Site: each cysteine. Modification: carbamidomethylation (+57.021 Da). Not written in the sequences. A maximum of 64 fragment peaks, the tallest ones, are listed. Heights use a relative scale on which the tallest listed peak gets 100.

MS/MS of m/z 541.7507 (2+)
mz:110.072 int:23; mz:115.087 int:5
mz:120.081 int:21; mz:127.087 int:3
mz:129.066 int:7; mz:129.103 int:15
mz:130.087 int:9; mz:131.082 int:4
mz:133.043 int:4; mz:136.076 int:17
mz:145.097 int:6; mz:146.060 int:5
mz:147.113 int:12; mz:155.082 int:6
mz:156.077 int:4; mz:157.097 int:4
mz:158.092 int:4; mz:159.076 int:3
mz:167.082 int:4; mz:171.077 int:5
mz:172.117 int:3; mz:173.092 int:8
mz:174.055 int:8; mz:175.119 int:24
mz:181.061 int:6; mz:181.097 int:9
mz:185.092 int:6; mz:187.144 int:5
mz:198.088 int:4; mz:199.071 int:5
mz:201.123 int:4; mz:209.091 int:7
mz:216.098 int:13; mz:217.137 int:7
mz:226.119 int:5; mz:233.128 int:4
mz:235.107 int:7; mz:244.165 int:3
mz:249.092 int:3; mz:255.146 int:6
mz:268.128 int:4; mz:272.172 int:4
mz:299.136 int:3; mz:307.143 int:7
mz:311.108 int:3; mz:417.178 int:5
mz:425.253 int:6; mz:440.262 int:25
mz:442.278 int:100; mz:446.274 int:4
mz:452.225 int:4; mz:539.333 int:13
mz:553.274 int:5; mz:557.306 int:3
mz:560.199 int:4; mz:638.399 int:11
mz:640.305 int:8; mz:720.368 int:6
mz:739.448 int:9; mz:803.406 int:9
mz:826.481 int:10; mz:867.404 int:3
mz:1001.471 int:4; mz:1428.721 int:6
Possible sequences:
#1 TNM[Oxidation]YDPGLR (near certain)
PTMs: oxidation on M3
Formula: C45H71N13O16S
Calculated mass: 1081.4862 Da
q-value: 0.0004
Stretches of unproven order: T1-N2, P6-L8
Matched peaks:
y1: 175.119
y4: 442.278
y5: 557.306
y6: 720.368
y7: 867.404
b2: 216.098
y1-NH3: 158.092
y4-NH3: 425.253
y7-CH4SO: 803.406
b2-H2O: 198.088
b2-NH3: 199.071
b3-CH4SO: 299.136
Imm-Y: 136.076

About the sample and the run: Organisms in this study: Spodoptera frugiperda and Trichoplusia ni. Conditions of this sample: strain: Sf21; material: cells; extract: tryptic peptides, high pH reversed-phase prefractionated; method: MaxQuant Andromeda peak list, HCD FTMS. Digested with trypsin. Processing: isotope clusters collapsed and converted to charge 1; other peaks left as measured.